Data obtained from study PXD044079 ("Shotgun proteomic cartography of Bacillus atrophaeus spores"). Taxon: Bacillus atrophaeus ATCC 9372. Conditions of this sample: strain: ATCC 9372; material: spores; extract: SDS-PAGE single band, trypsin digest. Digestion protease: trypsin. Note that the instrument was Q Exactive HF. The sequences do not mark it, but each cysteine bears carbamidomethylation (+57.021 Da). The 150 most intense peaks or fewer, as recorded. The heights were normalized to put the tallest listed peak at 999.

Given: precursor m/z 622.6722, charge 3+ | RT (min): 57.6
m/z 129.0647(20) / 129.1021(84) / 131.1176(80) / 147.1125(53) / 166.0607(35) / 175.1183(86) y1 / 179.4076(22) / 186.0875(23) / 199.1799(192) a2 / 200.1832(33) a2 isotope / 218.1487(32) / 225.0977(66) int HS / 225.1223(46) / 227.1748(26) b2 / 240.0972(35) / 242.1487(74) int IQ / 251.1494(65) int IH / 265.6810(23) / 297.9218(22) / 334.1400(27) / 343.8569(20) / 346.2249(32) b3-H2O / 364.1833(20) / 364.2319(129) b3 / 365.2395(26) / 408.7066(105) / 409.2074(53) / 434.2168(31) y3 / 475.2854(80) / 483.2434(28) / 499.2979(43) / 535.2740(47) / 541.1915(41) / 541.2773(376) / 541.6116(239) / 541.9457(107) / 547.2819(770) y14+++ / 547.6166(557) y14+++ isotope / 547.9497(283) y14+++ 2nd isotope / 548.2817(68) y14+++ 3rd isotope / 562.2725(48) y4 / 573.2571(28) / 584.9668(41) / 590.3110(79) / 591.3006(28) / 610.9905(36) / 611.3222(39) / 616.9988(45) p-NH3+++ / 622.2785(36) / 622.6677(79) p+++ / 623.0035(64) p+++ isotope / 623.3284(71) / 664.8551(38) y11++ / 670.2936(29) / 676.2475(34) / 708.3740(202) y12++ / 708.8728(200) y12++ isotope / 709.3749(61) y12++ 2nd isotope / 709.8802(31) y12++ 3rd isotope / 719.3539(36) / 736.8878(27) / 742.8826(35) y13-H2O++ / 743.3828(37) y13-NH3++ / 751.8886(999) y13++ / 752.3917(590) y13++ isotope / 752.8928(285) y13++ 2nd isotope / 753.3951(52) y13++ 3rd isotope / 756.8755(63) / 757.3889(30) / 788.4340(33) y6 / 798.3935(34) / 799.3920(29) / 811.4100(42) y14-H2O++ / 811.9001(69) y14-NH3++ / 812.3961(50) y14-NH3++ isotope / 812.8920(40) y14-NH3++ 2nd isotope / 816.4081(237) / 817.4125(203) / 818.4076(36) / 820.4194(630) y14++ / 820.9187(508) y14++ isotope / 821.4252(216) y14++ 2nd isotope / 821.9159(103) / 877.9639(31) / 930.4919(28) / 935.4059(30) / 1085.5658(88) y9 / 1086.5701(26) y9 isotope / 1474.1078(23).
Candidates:
  LIHSSSRPAELIQQMR - 0.99
Mass error: +0.3 ppm | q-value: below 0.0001 | Neutral mass: 1864.995 Da | Order not shown by the fragments: S6-R7, P8-E10, Q14-M15